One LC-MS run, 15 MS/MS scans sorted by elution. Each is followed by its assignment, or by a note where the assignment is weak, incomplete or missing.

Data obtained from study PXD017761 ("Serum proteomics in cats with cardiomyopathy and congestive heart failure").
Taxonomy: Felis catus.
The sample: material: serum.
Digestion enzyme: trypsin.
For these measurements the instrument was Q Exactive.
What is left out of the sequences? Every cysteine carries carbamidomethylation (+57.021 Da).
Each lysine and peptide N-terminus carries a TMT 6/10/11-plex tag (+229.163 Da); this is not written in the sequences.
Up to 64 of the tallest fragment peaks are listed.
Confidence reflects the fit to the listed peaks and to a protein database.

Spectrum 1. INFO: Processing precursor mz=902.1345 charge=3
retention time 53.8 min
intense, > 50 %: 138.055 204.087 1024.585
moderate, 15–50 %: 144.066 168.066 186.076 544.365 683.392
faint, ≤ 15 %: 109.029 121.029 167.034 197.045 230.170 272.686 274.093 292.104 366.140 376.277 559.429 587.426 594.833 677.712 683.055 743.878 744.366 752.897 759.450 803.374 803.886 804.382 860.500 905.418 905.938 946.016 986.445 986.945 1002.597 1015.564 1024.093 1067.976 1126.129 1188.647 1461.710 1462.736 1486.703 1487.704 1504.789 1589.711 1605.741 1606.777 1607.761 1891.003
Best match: KPSGSSADTSQPAK with O-linked sugar of composition HexNAc1Hex1NeuAc1 (+656.228 Da) (unlocalised)
Assignment confidence: good, 90%
Alternative assignments: none
Ions assigned: HexNAc fragment 138.055, HexNAc fragment 144.066, HexNAc-2H2O 168.066, HexNAc-H2O 186.076, HexNAc 204.087, cleaved tag 230.170, y3++ 272.686, NeuAc-H2O 274.093, NeuAc 292.104, HexHexNAc 366.140, y1+ 376.277, y3+ 544.365, a1+ 559.429, b1+ 587.426, b8++ 594.833, Y0+++ 683.392, b11++ 752.897, y5+ 759.450, y6+ 860.500, b6+ 1002.597, Y0++ 1024.585, Y1++ 1126.129, b8+ 1188.647, y13+ 1461.710, b11+ 1504.789

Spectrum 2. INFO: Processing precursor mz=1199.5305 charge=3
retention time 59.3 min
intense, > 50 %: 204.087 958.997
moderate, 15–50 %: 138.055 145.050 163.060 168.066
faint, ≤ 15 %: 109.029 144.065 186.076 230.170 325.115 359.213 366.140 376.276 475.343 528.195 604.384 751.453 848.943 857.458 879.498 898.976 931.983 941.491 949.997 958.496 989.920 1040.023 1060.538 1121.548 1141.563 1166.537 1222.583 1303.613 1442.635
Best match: ESNSSTQFEVK with an N-glycan of about 1882 Da, composition not settled, taking the precursor as the M+1 isotope peak
Assignment confidence: good, 90%
Alternative assignments: none
Ions assigned: HexNAc fragment 138.055, HexNAc fragment 144.065, HexNAc-2H2O 168.066, HexNAc-H2O 186.076, HexNAc 204.087, cleaved tag 230.170, b1+ 359.213, HexHexNAc 366.140, y1+ 376.276, y2+ 475.343, Hex2HexNAc 528.195, y3+ 604.384, y4+ 751.453, Y0++ 857.458, Y1++ 958.997, Y2++ 1060.538, Y3++ 1141.563, Y4++ 1222.583, Y5++ 1303.613

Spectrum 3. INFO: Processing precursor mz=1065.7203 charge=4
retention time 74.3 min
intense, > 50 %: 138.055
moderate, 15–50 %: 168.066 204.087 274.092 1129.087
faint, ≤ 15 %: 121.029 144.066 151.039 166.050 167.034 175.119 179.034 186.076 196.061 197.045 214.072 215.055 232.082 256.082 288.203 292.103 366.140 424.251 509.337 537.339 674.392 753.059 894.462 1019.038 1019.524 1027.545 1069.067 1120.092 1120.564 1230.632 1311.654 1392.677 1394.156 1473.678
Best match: GHLHMQN(HexNAc4Hex5NeuAc2)ITFQTEIR at M+1
Assignment confidence: good, 90%
Alternative assignments: none
Calculated monoisotopic mass: 4257.8455 Da
Ions assigned: HexNAc fragment 138.055, HexNAc fragment 144.066, HexNAc-2H2O 168.066, y1+ 175.119, HexNAc-H2O 186.076, HexNAc 204.087, NeuAc-H2O 274.092, y2+ 288.203, NeuAc 292.103, HexHexNAc 366.140, b2+ 424.251, a3+ 509.337, b3+ 537.339, b4+ 674.392, Y1+++ 753.059, y7+ 894.462, Y0++ 1027.545, Y1++ 1129.087, Y2++ 1230.632, Y3++ 1311.654, Y4++ 1392.677, Y5++ 1473.678

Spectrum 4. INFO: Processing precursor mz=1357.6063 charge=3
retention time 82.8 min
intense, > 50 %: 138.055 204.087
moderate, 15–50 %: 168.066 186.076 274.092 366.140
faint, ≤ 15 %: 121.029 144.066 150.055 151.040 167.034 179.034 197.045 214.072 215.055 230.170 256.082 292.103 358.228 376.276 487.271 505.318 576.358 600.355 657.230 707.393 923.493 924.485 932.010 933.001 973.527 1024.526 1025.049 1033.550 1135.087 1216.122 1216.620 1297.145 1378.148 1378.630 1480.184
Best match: QELNNSLQMAEK plus an N-glycan near 2206 Da; its composition is open, taking the precursor as the M+2 isotope peak
Assignment confidence: good, 90%
Alternative assignments: none
Ions assigned: HexNAc fragment 138.055, HexNAc fragment 144.066, HexNAc-2H2O 168.066, HexNAc-H2O 186.076, HexNAc 204.087, cleaved tag 230.170, NeuAc-H2O 274.092, NeuAc 292.103, b1+ 358.228, HexHexNAc 366.140, y1+ 376.276, b2+ 487.271, y2+ 505.318, y3+ 576.358, b3+ 600.355, HexHexNAcNeuAc 657.230, y4+ 707.393, Y0++ 932.010, Y1++ 1033.550, Y2++ 1135.087, Y3++ 1216.122, Y3++ iso1 1216.620, Y4++ 1297.145

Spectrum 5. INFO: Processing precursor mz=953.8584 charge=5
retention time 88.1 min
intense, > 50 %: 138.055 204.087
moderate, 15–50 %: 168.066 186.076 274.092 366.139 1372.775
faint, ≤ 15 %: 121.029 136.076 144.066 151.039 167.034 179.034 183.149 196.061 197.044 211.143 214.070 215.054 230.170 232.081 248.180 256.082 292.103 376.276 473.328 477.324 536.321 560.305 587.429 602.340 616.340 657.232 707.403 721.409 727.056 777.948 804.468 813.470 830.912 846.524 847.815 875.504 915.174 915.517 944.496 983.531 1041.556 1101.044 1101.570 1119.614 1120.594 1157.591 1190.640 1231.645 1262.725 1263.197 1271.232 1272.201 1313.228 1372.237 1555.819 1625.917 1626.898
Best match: KVCPQCPLLAPLNDTK, glycosylated (about 2223 Da of glycan, composition uncertain), taking the precursor as the M+1 isotope peak
Assignment confidence: good, 90%
Alternative assignments: none
Ions assigned: HexNAc fragment 138.055, HexNAc fragment 144.066, HexNAc-2H2O 168.066, int(PL-CO) 183.149, HexNAc-H2O 186.076, HexNAc 204.087, int(PL) 211.143, cleaved tag 230.170, HexHexNAc 366.139, y1+ 376.276, y2+ 477.324, b5++ 536.321, b1+ 587.429, b6++ 616.340, b8++ 721.409, b9++ 777.948, b10-H2O++ 804.468, b10++ 813.470, b3+ 846.524, Y0+++ 847.815, Y1+++ 915.517, Y0++ 1271.232, Y1++ 1372.775, b10+ 1625.917

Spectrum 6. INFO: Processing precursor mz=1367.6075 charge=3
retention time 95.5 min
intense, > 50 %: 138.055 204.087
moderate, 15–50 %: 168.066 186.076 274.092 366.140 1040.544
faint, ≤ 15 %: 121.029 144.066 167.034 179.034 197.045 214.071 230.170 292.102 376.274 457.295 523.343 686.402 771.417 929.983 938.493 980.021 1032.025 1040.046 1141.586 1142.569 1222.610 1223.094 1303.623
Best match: LNAENNGTFYFK plus an N-glycan near 2223 Da; its composition is open, taking the precursor as the M+2 isotope peak
Assignment confidence: good, 90%
Alternative assignments: none
Ions assigned: HexNAc fragment 138.055, HexNAc fragment 144.066, HexNAc-2H2O 168.066, HexNAc-H2O 186.076, HexNAc 204.087, cleaved tag 230.170, HexHexNAc 366.140, y1+ 376.274, b2+ 457.295, y2+ 523.343, y3+ 686.402, b5+ 771.417, Y0++ 938.493, Y1++ 1040.046, Y1++ iso1 1040.544, Y2++ 1141.586, Y3++ 1222.610, Y4++ 1303.623

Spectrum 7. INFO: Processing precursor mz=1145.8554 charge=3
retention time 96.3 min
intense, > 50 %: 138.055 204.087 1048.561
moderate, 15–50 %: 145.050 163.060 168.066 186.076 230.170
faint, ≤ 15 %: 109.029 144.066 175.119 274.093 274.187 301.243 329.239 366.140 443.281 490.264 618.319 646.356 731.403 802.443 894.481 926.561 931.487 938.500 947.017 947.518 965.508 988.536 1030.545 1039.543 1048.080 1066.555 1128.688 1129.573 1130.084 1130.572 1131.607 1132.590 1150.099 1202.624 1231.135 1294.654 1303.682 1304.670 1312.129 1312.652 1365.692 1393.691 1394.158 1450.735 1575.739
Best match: VN(HexNAc2Hex7)FTATVEALQSEVR at M+2
Assignment confidence: good, 90%
Alternative assignments: none
Calculated monoisotopic mass: 3432.5491 Da
Ions assigned: HexNAc fragment 138.055, HexNAc fragment 144.066, HexNAc-2H2O 168.066, y1+ 175.119, HexNAc-H2O 186.076, HexNAc 204.087, cleaved tag 230.170, y2+ 274.187, a1+ 301.243, b1+ 329.239, HexHexNAc 366.140, b2+ 443.281, y4+ 490.264, y5+ 618.319, y6+ 731.403, y7+ 802.443, y8+ 931.487, Y0++ 947.017, Y0++ iso1 947.518, y9+ 1030.545, Y1++ 1048.561, y10+ 1131.607, Y2++ 1150.099, y11+ 1202.624, Y3++ 1231.135, y12+ 1303.682, y13+ 1450.735

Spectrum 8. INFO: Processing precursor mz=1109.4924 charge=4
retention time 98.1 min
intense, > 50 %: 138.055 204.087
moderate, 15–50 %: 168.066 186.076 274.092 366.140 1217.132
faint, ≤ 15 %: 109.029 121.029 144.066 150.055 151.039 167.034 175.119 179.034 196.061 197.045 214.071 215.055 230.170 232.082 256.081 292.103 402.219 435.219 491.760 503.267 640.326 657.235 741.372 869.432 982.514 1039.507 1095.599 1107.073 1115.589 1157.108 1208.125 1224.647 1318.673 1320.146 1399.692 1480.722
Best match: GDTHTQILEGLGFN(HexNAc4Hex5NeuAc2)LTER
Assignment confidence: good, 90%
Alternative assignments: none
Calculated monoisotopic mass: 4433.9317 Da
Ions assigned: HexNAc fragment 138.055, HexNAc fragment 144.066, HexNAc-2H2O 168.066, y1+ 175.119, HexNAc-H2O 186.076, HexNAc 204.087, cleaved tag 230.170, NeuAc-H2O 274.092, NeuAc 292.103, HexHexNAc 366.140, b2+ 402.219, b6++ 435.219, b7++ 491.760, b3+ 503.267, b4+ 640.326, HexHexNAcNeuAc 657.235, b5+ 741.372, b6+ 869.432, b7+ 982.514, b8+ 1095.599, Y0++ 1115.589, Y1++ 1217.132, b9+ 1224.647, Y2++ 1318.673, Y3++ 1399.692, Y4++ 1480.722

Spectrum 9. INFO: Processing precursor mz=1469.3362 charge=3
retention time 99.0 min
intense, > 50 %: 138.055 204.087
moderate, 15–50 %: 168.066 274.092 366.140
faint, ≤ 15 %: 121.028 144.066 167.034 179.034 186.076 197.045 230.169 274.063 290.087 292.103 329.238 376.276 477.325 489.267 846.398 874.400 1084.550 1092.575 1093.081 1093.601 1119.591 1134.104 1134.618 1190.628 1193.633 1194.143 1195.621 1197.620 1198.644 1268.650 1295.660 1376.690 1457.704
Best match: VCPQCPLLAPLNDTK carrying about 2222 Da of N-glycan of unsettled composition
Assignment confidence: good, 90%
Alternative assignments: none
Ions assigned: HexNAc fragment 138.055, HexNAc fragment 144.066, HexNAc-2H2O 168.066, HexNAc-H2O 186.076, HexNAc 204.087, cleaved tag 230.169, NeuAc-H2O 274.092, NeuAc 292.103, b1+ 329.238, HexHexNAc 366.140, y1+ 376.276, y2+ 477.325, b2+ 489.267, b5+ 874.400, b7+ 1084.550, Y1++ 1194.143, b8+ 1197.620, b9+ 1268.650, Y2++ 1295.660, Y3++ 1376.690, Y4++ 1457.704

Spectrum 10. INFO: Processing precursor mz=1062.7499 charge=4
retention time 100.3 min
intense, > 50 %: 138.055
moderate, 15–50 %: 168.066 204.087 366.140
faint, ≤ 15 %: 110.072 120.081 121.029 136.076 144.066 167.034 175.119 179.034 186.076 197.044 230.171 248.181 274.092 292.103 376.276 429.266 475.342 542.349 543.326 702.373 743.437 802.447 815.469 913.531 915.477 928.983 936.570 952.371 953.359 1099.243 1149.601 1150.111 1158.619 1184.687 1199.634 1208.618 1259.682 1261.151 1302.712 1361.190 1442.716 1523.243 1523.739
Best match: AGALCLSNDTGLGLSLPASLR, glycosylated (about 1931 Da of glycan, composition uncertain), taking the precursor as the M+2 isotope peak
Assignment confidence: good, 90%
Alternative assignments: none
Ions assigned: HexNAc fragment 138.055, HexNAc fragment 144.066, HexNAc-2H2O 168.066, y1+ 175.119, HexNAc-H2O 186.076, HexNAc 204.087, cleaved tag 230.171, HexHexNAc 366.140, b3+ 429.266, b4+ 542.349, y5+ 543.326, b5+ 702.373, y7+ 743.437, b6+ 815.469, y9+ 913.531, y12+ 1184.687, Y1++ 1259.682, Y2++ 1361.190, b13-NH3+ 1442.716, Y4++ 1523.243, Y4++ iso1 1523.739

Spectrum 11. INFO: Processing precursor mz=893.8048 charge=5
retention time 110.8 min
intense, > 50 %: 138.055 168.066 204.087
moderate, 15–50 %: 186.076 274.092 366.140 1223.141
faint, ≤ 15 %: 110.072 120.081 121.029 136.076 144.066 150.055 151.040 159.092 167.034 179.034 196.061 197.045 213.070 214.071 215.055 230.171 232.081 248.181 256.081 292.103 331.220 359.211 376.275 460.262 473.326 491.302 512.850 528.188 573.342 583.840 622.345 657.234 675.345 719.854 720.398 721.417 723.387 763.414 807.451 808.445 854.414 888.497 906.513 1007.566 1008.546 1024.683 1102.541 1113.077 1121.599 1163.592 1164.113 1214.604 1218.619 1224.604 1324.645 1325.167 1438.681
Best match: ETLFSVTPGLNMTMDK plus an N-glycan near 2223 Da; its composition is open
Assignment confidence: good, 90%
Alternative assignments: none
Ions assigned: F immonium 120.081, HexNAc fragment 138.055, HexNAc fragment 144.066, HexNAc-2H2O 168.066, HexNAc-H2O 186.076, HexNAc 204.087, cleaved tag 230.171, a1+ 331.220, b1+ 359.211, HexHexNAc 366.140, y1+ 376.275, b2+ 460.262, y2+ 491.302, Hex2HexNAc 528.188, b3+ 573.342, y3+ 622.345, y4+ 723.387, b5+ 807.451, y5+ 854.414, b6-H2O+ 888.497, b6+ 906.513, b7+ 1007.566, Y0++ 1121.599, y9-NH3+ 1218.619, Y1++ 1223.141

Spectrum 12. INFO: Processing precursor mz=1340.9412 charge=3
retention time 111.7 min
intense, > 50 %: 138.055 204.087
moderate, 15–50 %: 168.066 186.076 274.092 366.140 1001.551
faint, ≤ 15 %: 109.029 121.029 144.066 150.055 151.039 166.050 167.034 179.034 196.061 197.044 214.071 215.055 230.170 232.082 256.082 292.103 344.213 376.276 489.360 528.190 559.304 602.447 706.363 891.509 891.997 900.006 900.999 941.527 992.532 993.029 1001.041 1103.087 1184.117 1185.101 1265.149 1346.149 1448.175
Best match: NTNFNFTELLK, glycosylated (about 2222 Da of glycan, composition uncertain)
Assignment confidence: good, 90%
Alternative assignments: none
Ions assigned: HexNAc fragment 138.055, HexNAc fragment 144.066, HexNAc-2H2O 168.066, HexNAc-H2O 186.076, HexNAc 204.087, cleaved tag 230.170, NeuAc-H2O 274.092, NeuAc 292.103, b1+ 344.213, HexHexNAc 366.140, y1+ 376.276, y2+ 489.360, Hex2HexNAc 528.190, b3+ 559.304, y3+ 602.447, Y0++ 900.006, Y1++ 1001.551, Y2++ 1103.087, Y3++ 1184.117, Y4++ 1265.149

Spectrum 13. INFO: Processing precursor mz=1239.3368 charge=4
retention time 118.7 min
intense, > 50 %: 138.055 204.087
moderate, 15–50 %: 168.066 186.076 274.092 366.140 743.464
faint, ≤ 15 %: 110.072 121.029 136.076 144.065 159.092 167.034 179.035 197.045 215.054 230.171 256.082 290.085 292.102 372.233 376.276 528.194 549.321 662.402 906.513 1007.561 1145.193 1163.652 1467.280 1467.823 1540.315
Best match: TAFITN(HexNAc4Hex6Fuc1NeuAc1)FTLTIDGVTYPGNVK at M+2
Assignment confidence: good, 90%
Alternative assignments: none
Calculated monoisotopic mass: 4951.2923 Da
Ions assigned: Y immonium 136.076, HexNAc fragment 138.055, HexNAc fragment 144.065, HexNAc-2H2O 168.066, HexNAc-H2O 186.076, HexNAc 204.087, cleaved tag 230.171, NeuAc-H2O 274.092, NeuAc 292.102, HexHexNAc 366.140, y5++ 372.233, y1+ 376.276, Hex2HexNAc 528.194, b3+ 549.321, b4+ 662.402, y5+ 743.464, y6+ 906.513, y7+ 1007.561, y9+ 1163.652, Y1++ 1467.280, Y1+Fuc++ 1540.315

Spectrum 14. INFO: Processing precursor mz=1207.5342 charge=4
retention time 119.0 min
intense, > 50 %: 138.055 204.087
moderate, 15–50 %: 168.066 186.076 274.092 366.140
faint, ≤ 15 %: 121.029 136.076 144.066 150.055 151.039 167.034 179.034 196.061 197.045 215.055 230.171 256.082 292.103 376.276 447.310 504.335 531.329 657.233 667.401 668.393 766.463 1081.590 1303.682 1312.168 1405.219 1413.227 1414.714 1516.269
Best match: unassigned

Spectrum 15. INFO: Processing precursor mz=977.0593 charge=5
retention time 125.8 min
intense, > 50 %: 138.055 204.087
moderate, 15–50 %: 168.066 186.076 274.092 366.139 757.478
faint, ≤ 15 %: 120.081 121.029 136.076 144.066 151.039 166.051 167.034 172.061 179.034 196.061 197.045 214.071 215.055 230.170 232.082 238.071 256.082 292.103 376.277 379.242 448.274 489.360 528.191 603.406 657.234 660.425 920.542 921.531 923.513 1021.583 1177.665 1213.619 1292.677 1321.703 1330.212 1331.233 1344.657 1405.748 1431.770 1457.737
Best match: AFITNFSMIIDGVTYPGNIK with an N-glycan of about 2222 Da, composition not settled
Assignment confidence: good, 90%
Alternative assignments: none
Ions assigned: F immonium 120.081, Y immonium 136.076, HexNAc fragment 138.055, HexNAc fragment 144.066, HexNAc-2H2O 168.066, HexNAc-H2O 186.076, HexNAc 204.087, cleaved tag 230.170, NeuAc-H2O 274.092, NeuAc 292.103, HexHexNAc 366.139, y1+ 376.277, y5++ 379.242, b2+ 448.274, y2+ 489.360, Hex2HexNAc 528.191, y3+ 603.406, HexHexNAcNeuAc 657.234, y4+ 660.425, y5+ 757.478, y6+ 920.542, b6+ 923.513, y7+ 1021.583, y9+ 1177.665, Y0++ 1330.212, Y1++ 1431.770